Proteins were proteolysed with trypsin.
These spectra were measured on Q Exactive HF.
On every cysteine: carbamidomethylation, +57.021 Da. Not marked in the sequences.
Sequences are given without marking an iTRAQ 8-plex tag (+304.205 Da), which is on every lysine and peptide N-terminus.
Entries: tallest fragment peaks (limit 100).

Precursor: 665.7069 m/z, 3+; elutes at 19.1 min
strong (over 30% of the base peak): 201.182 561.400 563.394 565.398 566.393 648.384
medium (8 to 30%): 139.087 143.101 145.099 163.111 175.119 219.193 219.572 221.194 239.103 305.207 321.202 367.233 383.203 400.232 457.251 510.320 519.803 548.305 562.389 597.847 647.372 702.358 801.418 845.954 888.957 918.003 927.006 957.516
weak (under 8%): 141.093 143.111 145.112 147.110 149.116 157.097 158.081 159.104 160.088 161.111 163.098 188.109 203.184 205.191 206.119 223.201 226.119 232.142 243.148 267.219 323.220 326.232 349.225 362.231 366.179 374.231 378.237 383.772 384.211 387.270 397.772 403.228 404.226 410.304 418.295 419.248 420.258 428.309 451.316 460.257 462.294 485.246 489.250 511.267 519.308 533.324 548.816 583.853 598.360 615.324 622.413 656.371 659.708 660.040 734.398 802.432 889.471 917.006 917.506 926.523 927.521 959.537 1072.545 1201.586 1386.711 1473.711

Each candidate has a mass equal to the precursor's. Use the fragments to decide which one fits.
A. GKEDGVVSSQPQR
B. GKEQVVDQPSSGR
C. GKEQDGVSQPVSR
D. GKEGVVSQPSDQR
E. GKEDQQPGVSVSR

A - GKEDGVVSSQPQR.

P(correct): 0.99
Ion assignments:
175.119  y1
362.231  b1
383.203  y3-NH3
397.772  b2(2+)
400.232  y3
462.294  b3(2+)
511.267  y4-NH3
519.803  b4(2+)
597.847  b6(2+)
615.324  y5
659.708  parent-H2O(3+)
660.040  parent-NH3(3+)
702.358  y6
801.418  y7
957.516  y9
1072.545  y10
1201.586  y11